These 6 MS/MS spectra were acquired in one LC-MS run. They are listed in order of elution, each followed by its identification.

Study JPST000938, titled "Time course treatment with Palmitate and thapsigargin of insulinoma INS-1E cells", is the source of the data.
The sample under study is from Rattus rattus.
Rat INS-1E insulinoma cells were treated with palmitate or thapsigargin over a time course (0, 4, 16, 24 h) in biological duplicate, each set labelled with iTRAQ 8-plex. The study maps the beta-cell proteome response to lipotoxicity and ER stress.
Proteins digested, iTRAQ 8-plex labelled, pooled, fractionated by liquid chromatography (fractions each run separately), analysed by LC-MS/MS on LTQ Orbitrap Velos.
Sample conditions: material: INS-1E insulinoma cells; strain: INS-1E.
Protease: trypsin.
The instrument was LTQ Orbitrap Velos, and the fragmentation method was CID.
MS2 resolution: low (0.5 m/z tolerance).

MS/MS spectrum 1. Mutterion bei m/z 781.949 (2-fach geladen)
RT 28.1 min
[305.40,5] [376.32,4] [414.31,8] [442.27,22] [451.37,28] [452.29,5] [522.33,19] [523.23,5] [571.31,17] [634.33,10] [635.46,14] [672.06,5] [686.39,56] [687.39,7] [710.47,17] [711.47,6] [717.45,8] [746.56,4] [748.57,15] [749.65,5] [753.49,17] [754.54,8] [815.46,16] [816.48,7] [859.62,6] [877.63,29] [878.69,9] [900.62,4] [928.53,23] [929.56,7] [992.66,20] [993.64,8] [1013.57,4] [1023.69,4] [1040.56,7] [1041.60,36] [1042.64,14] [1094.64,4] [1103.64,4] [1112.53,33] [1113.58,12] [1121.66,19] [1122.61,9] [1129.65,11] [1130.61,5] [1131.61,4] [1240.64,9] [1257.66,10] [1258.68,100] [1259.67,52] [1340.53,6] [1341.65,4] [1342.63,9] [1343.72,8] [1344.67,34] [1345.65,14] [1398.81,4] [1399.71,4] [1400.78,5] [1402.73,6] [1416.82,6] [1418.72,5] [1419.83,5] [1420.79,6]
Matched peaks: 451.37 y1 +K[iTRAQ8plex]; 522.33 y2 +A; 635.46 y3 +L; 748.57 y4 +L; 877.63 y5 +E; 992.66 y6 +D; 1121.66 y7 +E; 442.27 b1 +[iTRAQ8plex]-H; 571.31 b2 +E; 686.39 b3 +D; 815.46 b4 +E; 928.53 b5 +L; 1041.60 b6 +L; 1112.53 b7 +A; 859.62 y5-H2O; 1103.64 y7-H2O; 1023.69 b6-H2O; 1094.64 b7-H2O; 414.31 a1; 1013.57 a6; 452.29 y1+i; 523.23 y2+i; 687.39 b3+i; 749.65 y4+i; 816.48 b4+i; 878.69 y5+i; 929.56 b5+i; 993.64 y6+i; 1042.64 b6+i; 1113.58 b7+i; 1122.61 y7+i
Interpretation: [iTRAQ8plex]-HEDELLAK[iTRAQ8plex] - 0.99
Mods: an iTRAQ 8-plex tag on the N-terminus and an iTRAQ 8-plex tag on K8 | Share of listed intensity explained: 54% | Bonds covered: 7 of 7 | Precursor neutral mass: 1561.883 Da

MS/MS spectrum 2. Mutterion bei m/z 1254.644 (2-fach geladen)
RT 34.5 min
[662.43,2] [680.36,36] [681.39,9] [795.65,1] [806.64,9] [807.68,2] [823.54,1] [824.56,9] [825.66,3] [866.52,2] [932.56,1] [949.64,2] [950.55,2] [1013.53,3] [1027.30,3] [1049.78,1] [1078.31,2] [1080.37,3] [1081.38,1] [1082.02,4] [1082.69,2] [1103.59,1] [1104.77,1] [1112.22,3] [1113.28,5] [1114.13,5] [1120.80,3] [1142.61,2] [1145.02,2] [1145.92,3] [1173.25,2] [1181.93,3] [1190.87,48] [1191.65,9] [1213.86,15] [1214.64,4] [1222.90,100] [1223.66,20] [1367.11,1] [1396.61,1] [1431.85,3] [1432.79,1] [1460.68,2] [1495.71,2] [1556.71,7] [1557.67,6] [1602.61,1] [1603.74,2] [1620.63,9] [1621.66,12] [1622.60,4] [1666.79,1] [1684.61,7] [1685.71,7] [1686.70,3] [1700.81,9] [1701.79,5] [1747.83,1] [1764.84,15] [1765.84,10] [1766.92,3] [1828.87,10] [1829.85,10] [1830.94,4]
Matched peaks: 680.36 y6; 1013.53 y9 +M[Oxidation]AD; 1684.61 y16; 824.56 b2 +[iTRAQ8plex]-SK[iTRAQ8plex]; 1120.80 b6; 1828.87 b12; 662.43 y6-H2O; 806.64 b2-H2O; 681.39 y6+i; 825.66 b2+i; 1685.71 y16+i; 1829.85 b12+i
Interpretation: [iTRAQ8plex]-SK[iTRAQ8plex]PGAAM[Oxidation]VEM[Oxidation]ADGYAVDR - 0.90
Mods: an iTRAQ 8-plex tag on the N-terminus, an iTRAQ 8-plex tag on K2, oxidation on M7 and oxidation on M10 | Share of listed intensity explained: 23% | Bonds covered: 4 of 17 | Precursor neutral mass: 2507.273 Da

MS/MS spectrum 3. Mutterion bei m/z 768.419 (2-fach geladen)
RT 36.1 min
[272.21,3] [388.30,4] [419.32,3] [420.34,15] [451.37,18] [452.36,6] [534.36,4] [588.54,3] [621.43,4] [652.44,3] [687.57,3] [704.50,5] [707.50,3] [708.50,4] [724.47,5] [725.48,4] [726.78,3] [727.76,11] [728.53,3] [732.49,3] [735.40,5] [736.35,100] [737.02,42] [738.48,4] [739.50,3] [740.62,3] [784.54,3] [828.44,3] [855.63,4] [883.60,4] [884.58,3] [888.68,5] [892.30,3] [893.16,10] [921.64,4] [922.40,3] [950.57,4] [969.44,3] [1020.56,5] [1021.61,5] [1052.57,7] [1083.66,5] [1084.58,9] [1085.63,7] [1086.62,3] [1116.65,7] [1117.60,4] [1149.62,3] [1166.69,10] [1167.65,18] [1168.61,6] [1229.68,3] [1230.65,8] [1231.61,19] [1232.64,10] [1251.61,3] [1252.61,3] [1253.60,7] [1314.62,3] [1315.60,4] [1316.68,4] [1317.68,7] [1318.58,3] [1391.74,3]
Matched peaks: 451.37 y1 +K[iTRAQ8plex]; 621.43 y3 +GL; 708.50 y4 +S; 855.63 y5 +F; 1116.65 y7 +NM[Oxidation]; 420.34 b1 +[iTRAQ8plex]-D; 534.36 b2 +N; 828.44 b4 +M[Oxidation]F; 452.36 y1+i; 1117.60 y7+i
Interpretation: [iTRAQ8plex]-DNM[Oxidation]FSGLK[iTRAQ8plex] - 0.90
Mods: an iTRAQ 8-plex tag on the N-terminus, oxidation on M3 and an iTRAQ 8-plex tag on K8 | Share of listed intensity explained: 14% | Bonds covered: 6 of 7 | Precursor neutral mass: 1534.823 Da

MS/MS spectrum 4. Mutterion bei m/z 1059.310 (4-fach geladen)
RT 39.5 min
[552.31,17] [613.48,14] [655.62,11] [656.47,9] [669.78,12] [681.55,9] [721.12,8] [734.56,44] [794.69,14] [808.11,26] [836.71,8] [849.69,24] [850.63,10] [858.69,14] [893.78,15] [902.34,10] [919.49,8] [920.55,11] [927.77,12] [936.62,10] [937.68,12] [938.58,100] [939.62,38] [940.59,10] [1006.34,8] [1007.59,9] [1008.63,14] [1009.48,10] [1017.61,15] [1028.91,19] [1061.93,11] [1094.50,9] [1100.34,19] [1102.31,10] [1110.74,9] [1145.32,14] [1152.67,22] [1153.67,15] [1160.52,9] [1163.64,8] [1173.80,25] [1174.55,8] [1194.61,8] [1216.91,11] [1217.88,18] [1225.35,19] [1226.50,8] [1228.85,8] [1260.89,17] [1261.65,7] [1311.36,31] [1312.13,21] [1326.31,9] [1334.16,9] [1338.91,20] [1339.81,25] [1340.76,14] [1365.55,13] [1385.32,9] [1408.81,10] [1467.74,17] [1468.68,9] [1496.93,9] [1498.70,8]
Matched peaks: 552.31 y2 +TK[iTRAQ8plex]; 681.55 y3 +E; 938.58 y6 +GSL; 1216.91 y18(2+); 613.48 b6(2+); 1338.91 b7 +L; 1467.74 b8 +E; 808.11 b9(2+) +F; 858.69 b10(2+) +T; 1017.61 b14(2+); 1160.52 b17(2+) +ANT; 1225.35 b18(2+) +E; 1326.31 b20(2+) +TT; 920.55 y6-H2O; 734.56 b8(2+) or y15(3+); 1008.63 b14-H2O(2+) or y13(2+); 939.62 y6+i; 1468.68 b8+i
Interpretation: [iTRAQ8plex]-TK[iTRAQ8plex]SENGLEFTSSGSANTETTK[iTRAQ8plex]VNGSLETK[iTRAQ8plex] - 0.90
Mods: an iTRAQ 8-plex tag on the N-terminus, an iTRAQ 8-plex tag on K2, an iTRAQ 8-plex tag on K21 and an iTRAQ 8-plex tag on K29 | Share of listed intensity explained: 40% | Bonds covered: 13 of 28 | Precursor neutral mass: 4233.211 Da

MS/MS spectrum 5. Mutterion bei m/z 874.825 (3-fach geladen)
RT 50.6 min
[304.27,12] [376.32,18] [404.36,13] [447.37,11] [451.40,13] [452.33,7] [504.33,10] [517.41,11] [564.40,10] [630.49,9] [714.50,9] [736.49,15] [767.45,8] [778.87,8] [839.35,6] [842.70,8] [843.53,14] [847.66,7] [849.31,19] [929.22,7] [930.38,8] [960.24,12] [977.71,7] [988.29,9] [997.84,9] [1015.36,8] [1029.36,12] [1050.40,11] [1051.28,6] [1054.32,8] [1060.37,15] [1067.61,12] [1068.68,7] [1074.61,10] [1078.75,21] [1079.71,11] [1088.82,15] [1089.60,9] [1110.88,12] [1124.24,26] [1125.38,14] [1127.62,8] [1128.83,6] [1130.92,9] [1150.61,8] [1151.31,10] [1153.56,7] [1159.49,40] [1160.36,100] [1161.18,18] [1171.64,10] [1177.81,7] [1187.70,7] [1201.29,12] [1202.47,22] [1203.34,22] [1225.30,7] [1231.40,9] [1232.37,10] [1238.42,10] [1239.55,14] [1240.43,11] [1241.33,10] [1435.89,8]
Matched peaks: 304.27 y2 +ER; 736.49 y3 +K[iTRAQ8plex]; 977.71 y5 +QL; 1078.75 y6 +T; 1177.81 y7 +V; 1435.89 y9 +EE; 1060.37 y16(2+); 1088.82 y17(2+) +G; 1124.24 y18(2+) +A; 376.32 b1 +[iTRAQ8plex]-A; 447.37 b2 +A; 504.33 b3 +G; 714.50 b5 +PL; 843.53 b6 +E; 1074.61 b9 +SSG; 1187.70 b10 +I; 1160.36 b17(2+); 1151.31 b17-H2O(2+); 1079.71 y6+i
Interpretation: [iTRAQ8plex]-AAGPLESSGIEEVTQLK[iTRAQ8plex]ER - 0.99
Mods: an iTRAQ 8-plex tag on the N-terminus and an iTRAQ 8-plex tag on K17 | Share of listed intensity explained: 40% | Bonds covered: 12 of 18 | Precursor neutral mass: 2621.453 Da

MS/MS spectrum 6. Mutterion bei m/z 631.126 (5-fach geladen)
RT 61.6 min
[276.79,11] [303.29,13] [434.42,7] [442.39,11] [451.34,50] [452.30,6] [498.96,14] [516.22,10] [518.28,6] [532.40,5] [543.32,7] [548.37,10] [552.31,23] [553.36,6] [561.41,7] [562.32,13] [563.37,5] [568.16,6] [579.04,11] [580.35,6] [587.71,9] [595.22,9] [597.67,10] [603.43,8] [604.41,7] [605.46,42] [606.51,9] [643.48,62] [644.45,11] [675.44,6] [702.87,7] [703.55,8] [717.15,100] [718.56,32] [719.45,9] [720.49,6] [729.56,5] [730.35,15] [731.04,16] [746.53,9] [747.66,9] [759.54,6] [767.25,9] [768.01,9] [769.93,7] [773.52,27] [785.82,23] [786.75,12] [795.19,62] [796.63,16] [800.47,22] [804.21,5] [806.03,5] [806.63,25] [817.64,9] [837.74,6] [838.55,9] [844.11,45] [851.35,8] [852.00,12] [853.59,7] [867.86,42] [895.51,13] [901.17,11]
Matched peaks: 451.34 y1 +K[iTRAQ8plex]; 552.31 y2 +T; 276.79 y2(2+); 804.21 y11(2+); 562.32 b3 +[iTRAQ8plex]-EAG; 675.44 b4 +L; 746.53 b5 +A; 442.39 b6(2+) +H; 498.96 b7(2+) +L; 579.04 b8(2+) +C[Carbamidomethyl]; 643.48 b9(2+) +E; 717.15 b10(2+) +F; 773.52 b11(2+) +I; 895.51 b13(2+) +ED; 844.11 b19(3+); 867.86 b20(3+) +A; 817.64 y5-H2O; 452.30 y1+i; 553.36 y2+i; 563.37 b3+i
Interpretation: [iTRAQ8plex]-EAGLAHLC[Carbamidomethyl]EFIEDC[Carbamidomethyl]EHTVLATK[iTRAQ8plex] - 0.99
Mods: an iTRAQ 8-plex tag on the N-terminus, carbamidomethylation on C8, carbamidomethylation on C14 and an iTRAQ 8-plex tag on K22 | Share of listed intensity explained: 47% | Bonds covered: 13 of 21 | Precursor neutral mass: 3150.594 Da